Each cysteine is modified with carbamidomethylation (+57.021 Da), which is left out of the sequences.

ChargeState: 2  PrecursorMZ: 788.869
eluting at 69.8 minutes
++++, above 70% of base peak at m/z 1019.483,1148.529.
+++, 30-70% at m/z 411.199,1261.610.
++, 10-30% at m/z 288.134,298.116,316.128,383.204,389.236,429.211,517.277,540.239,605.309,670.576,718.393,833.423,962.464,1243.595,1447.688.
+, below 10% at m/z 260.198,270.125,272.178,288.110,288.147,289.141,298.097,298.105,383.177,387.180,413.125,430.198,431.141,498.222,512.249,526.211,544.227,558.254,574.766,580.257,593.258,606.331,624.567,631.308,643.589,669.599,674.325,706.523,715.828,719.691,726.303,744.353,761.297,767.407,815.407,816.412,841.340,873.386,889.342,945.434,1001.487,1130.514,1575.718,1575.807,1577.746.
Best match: EWLEGEDLSEELK
Probability correct: 99%
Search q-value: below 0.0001 | From protein: Cytoskeleton-associated protein 5 (CKAP5, A0AAA9T894) | Protein's organism: Bos taurus | Order taken from the database: S9-E10, L12-K13
Assignments: y2 +LK at 260.198, y3 +E at 389.236, y5 +SE at 605.309, y6 +L at 718.393, y7 +D at 833.423, y8 +E at 962.464, y9 +G at 1019.483, y10 +E at 1148.529, y10++ at 574.766, y11 +L at 1261.610, y11++ at 631.308, y12 +W at 1447.688, b2 +EW at 316.128, b3 +L at 429.211, b4 +E at 558.254, y7-H2O at 815.407, y8-NH3 at 945.434, y10-H2O at 1130.514, y11-H2O at 1243.595, y12-NH3++ at 715.828, b2-H2O at 298.116, b3-H2O at 411.199, b4-H2O at 540.239, b6-H2O at 726.303, b7-H2O at 841.340, a2 at 288.134, EGED internal at 431.141

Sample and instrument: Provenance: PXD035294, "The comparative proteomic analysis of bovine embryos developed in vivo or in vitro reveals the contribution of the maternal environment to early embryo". The sample was sourced from Bos taurus. Protein cleavage by trypsin. Tandem mass spectra were obtained on timsTOF.